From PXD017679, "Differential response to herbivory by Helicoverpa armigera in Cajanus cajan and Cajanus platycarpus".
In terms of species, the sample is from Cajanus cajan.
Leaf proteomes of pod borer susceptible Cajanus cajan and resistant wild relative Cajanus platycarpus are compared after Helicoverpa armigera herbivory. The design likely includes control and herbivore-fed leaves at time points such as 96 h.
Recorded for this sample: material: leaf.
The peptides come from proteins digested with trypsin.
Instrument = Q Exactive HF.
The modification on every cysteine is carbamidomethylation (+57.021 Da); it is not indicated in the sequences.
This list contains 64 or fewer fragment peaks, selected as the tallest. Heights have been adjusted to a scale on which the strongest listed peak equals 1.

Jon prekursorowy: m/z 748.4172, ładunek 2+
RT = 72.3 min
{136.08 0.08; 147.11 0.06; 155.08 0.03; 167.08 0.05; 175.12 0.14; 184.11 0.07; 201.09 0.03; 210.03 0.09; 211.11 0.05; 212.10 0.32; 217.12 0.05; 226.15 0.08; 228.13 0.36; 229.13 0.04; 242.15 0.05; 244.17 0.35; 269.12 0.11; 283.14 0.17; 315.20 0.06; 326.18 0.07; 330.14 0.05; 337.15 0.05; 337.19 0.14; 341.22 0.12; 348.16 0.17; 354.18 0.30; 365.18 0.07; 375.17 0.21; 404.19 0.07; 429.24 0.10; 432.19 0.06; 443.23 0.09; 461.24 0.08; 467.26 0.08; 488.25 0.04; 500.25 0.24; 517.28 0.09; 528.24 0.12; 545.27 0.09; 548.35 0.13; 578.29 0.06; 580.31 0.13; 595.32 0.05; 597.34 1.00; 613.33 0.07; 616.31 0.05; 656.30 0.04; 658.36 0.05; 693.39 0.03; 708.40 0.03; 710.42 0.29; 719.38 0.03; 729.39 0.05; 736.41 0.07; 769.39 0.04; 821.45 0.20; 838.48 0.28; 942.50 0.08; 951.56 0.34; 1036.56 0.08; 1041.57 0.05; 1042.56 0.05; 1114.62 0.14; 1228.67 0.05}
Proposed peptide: LGPNYLQIPANAPK (0.50) or LGPNYLQLPANAPK (0.50)
Explained peaks (first sequence): {"136.08": "imm(Y)", "147.11": "y1", "155.08": "internal-GP", "184.11": "internal-PN-CO", "212.10": "internal-PN", "226.15": "y2-H2O", "242.15": "internal-LQ", "244.17": "y2", "269.12": "internal-GPN", "283.14": "internal-PAN", "315.20": "y3", "354.18": "internal-PANA", "365.18": "b4-NH3", "375.17": "internal-PNY", "429.24": "y4", "432.19": "internal-GPNY", "488.25": "internal-PNYL", "517.28": "a5", "528.24": "b5-NH3", "545.27": "b5", "580.31": "y6-NH3", "597.34": "y6", "616.31": "internal-PNYLQ", "658.36": "b6", "693.39": "y7-NH3", "710.42": "y7", "729.39": "internal-PNYLQI", "769.39": "b7-NH3", "821.45": "y8-NH3", "838.48": "y8", "951.56": "y9", "1114.62": "y10", "1228.67": "y11"}